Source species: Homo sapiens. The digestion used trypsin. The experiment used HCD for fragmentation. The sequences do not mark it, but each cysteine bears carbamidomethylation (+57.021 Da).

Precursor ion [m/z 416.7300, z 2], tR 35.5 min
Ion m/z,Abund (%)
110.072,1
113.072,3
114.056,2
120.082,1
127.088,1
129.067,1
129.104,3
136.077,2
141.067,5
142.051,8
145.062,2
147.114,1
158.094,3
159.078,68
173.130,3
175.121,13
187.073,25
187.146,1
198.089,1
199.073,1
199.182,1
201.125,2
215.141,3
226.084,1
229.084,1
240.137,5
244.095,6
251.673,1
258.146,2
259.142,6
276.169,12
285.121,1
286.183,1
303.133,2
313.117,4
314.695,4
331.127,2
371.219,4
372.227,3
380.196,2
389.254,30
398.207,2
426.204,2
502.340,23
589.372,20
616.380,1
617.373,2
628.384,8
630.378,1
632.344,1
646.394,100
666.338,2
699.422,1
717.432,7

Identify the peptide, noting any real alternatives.
N[Deamidated]AGSLLTR
Probability: 0.99
Close rivals: -

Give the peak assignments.
646.394 -> y(6), 159.078 -> a(2), 389.254 -> y(3), 187.073 -> b(2), 502.340 -> y(4), 589.372 -> y(5), 175.121 -> y(1), 276.169 -> y(2), 628.384 -> y(6)-18, 717.432 -> y(7), 259.142 -> y(2)-17, 244.095 -> b(3), 240.137 -> internal GSL-18, 313.117 -> b(4)-18, 314.695 -> y(6)-18^2, 173.130 -> internal SL-28, 372.227 -> y(3)-17, 215.141 -> internal LT, 158.094 -> y(1)-17, 258.146 -> internal GSL, 201.125 -> internal SL, 331.127 -> b(4), 426.204 -> b(5)-18, 145.062 -> internal GS, 303.133 -> a(4), 187.146 -> internal LT-28, 226.084 -> b(3)-18, 699.422 -> y(7)-18, 129.067 -> internal AG, 286.183 -> y(5)-18^2, 251.673 -> y(4)^2

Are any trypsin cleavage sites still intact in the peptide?
Zero missed sites.

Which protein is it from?
V-type proton ATPase subunit C 1 (ATP6V1C1, P21283), residues 157 to 164.

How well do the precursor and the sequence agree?
Theoretical m/z = 416.7298, thus error = +0.5 ppm.

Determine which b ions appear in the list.
b2, b3 and b4.